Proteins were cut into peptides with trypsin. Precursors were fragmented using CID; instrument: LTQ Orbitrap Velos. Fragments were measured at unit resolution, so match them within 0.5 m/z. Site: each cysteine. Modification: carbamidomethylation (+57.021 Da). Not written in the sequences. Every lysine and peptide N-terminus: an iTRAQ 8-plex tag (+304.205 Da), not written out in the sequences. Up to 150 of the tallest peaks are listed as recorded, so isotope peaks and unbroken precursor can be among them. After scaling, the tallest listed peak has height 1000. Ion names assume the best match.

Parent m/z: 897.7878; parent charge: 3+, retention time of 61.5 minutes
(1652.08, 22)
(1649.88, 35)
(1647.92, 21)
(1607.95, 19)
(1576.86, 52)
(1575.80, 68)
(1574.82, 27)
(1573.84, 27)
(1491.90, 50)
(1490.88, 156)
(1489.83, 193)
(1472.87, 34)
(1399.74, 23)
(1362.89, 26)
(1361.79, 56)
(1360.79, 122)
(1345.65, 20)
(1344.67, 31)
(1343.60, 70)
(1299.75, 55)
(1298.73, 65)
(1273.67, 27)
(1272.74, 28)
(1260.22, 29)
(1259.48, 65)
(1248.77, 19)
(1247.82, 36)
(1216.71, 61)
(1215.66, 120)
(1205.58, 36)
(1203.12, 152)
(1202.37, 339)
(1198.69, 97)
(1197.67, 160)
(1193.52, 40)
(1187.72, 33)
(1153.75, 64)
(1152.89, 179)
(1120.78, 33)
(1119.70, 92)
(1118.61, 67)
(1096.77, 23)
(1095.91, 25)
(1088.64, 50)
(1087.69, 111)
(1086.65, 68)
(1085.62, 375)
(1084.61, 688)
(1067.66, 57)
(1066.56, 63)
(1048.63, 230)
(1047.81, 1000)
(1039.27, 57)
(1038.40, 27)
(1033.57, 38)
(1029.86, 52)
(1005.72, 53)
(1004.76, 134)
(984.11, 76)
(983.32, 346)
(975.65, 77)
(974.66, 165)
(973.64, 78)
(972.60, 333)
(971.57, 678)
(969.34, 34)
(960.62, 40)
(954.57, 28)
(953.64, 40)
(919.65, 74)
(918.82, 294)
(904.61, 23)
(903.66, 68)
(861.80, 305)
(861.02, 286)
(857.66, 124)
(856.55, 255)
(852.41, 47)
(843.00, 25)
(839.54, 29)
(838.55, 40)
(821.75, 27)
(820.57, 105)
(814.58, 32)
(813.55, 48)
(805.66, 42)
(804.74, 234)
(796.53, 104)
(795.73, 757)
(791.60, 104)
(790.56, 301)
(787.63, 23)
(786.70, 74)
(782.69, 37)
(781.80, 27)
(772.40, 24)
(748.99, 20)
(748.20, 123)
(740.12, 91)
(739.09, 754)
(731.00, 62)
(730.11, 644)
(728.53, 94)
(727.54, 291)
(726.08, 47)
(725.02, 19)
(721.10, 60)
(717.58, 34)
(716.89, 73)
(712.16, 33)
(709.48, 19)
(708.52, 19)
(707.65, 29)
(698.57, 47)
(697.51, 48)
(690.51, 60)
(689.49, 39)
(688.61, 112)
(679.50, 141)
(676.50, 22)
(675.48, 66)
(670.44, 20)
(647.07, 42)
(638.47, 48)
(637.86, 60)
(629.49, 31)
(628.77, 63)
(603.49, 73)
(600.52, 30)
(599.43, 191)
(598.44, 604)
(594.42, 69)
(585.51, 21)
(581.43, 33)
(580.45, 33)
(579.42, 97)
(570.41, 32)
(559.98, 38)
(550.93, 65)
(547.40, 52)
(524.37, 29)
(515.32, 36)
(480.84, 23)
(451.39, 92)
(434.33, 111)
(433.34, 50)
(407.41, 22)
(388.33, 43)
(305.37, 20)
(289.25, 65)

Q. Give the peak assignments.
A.
- 289.25: y2 +NR
- 388.33: y3 +V
- 598.44: y5 +PI
- 727.54: y6 +E
- 856.55: y7 +E
- 971.57: y8 +D
- 1084.61: y9 +L
- 1197.67: y10 +I
- 1298.73: y11 +T
- 1399.74: y12 +T
- 1573.84: y14 +SS
- 433.34: b1 +Q
- 570.41: b2 +H
- 813.55: b4 +QD
- 960.62: b5 +F
- 1118.61: b7 +SA
- 1205.58: b8 +S
- 748.20: b11++ +STT
- 1607.95: b12 +I
- 804.74: b12++
- 861.02: b13++ +L
- 918.82: b14++ +D
- 983.32: b15++ +E
- 1047.81: b16++ +E
- 1152.89: b18++ +PI
- 1202.37: b19++ +V
- 838.55: y7-H2O
- 688.61: b10-H2O++
- 739.09: b11-H2O++
- 795.73: b12-H2O++
- 670.44: a3
- 728.53: y6 M+1
- 814.58: b4 M+1
- 857.66: y7 M+1
- 972.60: y8 M+1
- 1085.62: y9 M+1
- 1198.69: y10 M+1
- 1299.75: y11 M+1
- 1574.82: y14 M+1

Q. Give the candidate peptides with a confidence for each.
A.
- QHQDFSASSTTILDEEPIVNR	almost certain, 99%

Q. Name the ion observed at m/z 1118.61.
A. It is b7 at m/z 1118.61: the first 7 residues (QHQDFSA), charge 1+.